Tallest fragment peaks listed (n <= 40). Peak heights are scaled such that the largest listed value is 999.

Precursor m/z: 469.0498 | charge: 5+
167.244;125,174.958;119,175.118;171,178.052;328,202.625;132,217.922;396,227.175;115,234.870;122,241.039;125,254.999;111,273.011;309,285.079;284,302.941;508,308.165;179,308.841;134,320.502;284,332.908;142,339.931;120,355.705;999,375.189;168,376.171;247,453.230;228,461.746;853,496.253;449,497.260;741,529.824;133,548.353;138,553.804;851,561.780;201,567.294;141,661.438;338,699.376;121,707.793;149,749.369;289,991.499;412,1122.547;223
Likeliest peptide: THHPYLLEMLLAPDIRHER, probability 0.99
PTMs: none | Mass error: -1.5 ppm | Explained intensity: 59% | Backbone bonds with an ion: 9 of 18 | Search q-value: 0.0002 | Species: Homo sapiens | Precursor neutral mass: 2340.213 Da
Peaks accounted for: 175.12 y1 | 355.71 y5^2 | 461.75 y7^2 | 308.17 y7^3 | 497.26 y8^2 | 553.80 y9^2 | 376.17 b3 | 749.37 b6 | 375.19 b6^2 | 991.50 b8 | 496.25 b8^2 | 1122.55 b9 | 561.78 b9^2 | 453.23 y7-NH3^2 | 227.18 internal-LL

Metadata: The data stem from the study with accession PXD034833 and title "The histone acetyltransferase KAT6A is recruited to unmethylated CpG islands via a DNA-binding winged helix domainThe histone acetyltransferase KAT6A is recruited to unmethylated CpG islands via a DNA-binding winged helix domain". The specimen is from Homo sapiens. Affinity purification–mass spectrometry to identify interaction partners of the histone acetyltransferase KAT6A. FLAG-HA-tagged wild-type KAT6A, a winged helix WH1 KQ-AA DNA-binding mutant and a FLAG-HA-GFP control were stably expressed in HEK293 cells and immunoprecipitated, in biological triplicates. Protease for the digest: trypsin. Run on Q Exactive HF, fragmented with HCD.